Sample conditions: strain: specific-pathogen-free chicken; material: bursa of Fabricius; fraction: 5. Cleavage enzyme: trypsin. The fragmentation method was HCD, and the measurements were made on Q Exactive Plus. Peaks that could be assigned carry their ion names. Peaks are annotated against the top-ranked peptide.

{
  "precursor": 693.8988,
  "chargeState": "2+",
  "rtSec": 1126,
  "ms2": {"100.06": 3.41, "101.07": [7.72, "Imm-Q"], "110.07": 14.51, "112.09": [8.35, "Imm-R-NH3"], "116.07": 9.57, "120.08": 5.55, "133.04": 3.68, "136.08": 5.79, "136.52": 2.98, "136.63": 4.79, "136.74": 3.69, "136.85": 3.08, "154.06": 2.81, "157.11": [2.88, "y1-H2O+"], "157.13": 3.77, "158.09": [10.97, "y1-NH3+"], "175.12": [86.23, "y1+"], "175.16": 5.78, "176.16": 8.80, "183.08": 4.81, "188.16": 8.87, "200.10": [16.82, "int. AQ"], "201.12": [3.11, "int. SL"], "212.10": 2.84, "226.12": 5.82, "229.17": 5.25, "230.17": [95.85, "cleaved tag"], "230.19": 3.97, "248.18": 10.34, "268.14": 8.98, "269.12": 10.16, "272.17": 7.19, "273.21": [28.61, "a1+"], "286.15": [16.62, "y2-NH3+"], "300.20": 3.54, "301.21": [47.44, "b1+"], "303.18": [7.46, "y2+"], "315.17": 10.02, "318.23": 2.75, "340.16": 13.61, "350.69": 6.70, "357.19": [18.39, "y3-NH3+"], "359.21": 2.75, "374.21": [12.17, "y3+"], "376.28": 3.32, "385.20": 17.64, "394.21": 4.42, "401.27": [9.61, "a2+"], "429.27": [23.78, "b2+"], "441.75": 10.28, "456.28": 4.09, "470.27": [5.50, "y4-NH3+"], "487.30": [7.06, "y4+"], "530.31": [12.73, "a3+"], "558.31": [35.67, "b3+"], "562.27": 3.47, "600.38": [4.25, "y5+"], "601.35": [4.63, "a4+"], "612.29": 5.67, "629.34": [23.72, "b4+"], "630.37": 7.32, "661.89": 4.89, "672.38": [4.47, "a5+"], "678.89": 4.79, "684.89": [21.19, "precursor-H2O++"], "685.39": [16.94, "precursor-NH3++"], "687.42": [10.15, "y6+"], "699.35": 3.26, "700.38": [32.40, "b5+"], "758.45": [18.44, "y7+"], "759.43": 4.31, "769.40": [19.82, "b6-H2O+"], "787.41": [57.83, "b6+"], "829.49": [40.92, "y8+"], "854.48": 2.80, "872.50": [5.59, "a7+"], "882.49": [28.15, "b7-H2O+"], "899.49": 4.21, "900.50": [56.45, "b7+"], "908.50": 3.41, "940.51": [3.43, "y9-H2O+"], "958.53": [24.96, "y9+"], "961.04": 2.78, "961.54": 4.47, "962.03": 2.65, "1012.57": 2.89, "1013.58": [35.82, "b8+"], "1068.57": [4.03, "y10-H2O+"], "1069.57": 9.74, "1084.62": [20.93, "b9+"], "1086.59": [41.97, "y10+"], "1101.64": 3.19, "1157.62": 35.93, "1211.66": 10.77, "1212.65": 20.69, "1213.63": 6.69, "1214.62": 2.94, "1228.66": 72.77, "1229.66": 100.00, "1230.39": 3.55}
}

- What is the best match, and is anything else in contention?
  1. (+229.16)-AQEAASLIAQR (99%)

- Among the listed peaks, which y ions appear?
  y1, y2, y3, y4, y5, y6, y7, y8, y9 and y10.

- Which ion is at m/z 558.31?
  m/z: 558.31 | Ion: b3+ | Description: the first 3 residues (AQE), charge 1+

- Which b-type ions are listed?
  b1, b2, b3, b4, b5, b6, b7, b8 and b9.